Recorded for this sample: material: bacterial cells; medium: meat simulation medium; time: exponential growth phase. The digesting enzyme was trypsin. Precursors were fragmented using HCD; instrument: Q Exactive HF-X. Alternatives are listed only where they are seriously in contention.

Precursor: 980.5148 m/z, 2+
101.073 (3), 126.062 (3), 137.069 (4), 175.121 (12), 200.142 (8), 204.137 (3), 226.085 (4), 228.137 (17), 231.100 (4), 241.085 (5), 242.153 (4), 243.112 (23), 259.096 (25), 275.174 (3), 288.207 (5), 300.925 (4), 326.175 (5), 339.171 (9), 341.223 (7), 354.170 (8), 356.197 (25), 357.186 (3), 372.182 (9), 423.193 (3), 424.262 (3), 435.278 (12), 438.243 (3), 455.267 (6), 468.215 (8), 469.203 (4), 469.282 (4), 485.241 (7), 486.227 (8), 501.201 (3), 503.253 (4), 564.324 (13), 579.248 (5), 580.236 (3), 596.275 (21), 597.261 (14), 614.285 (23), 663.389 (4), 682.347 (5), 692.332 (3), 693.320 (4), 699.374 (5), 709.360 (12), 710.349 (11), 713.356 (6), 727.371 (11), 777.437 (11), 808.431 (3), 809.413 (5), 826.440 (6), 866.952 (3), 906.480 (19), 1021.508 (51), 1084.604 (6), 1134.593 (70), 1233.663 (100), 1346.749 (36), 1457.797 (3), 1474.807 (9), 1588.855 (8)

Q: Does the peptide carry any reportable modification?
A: None.

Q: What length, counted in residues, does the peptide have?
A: It has 16 residues.

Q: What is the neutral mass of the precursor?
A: Multiplying (m/z − 1.00728) by 2 gives a neutral mass of 1959.015 Da.

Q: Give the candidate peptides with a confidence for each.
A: EEINQIVIDENVEFIR
Probability correct: 0.99

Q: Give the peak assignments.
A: y10 (1233.663); y9 (1134.593); y8 (1021.508); y11 (1346.749); b2 (259.096); int(INQ) (356.197); int(NQ) (243.112); b5 (614.285); b5-H2O (596.275); y7 (906.480); b5-NH3 (597.261); y4 (564.324); y1 (175.121); b6-H2O (709.360); y3 (435.278); b6 (727.371); y6 (777.437); b6-NH3 (710.349); b3 (372.182); y12 (1474.807); b4 (486.227); b4-H2O (468.215); b3-H2O (354.170); y13 (1588.855); int(EINQ) (485.241); b7 (826.440); int(NQIV) (455.267); b2-H2O (241.085); y2 (288.207); a6 (699.374); b7-NH3 (809.413); a2 (231.100); y5 (663.389); int(QI) (242.153); b4-NH3 (469.203); imm Q (101.073); b7-H2O (808.431)
Further peaks fit a co-eluting peptide: NLLQEDYPHILYWAGK, charge 2, m/z 980.51; its peaks: y2 (204.137); b2 (228.137); y3 (275.174); b3 (341.223); b4 (469.282); b6 (713.356); y9 (1084.604)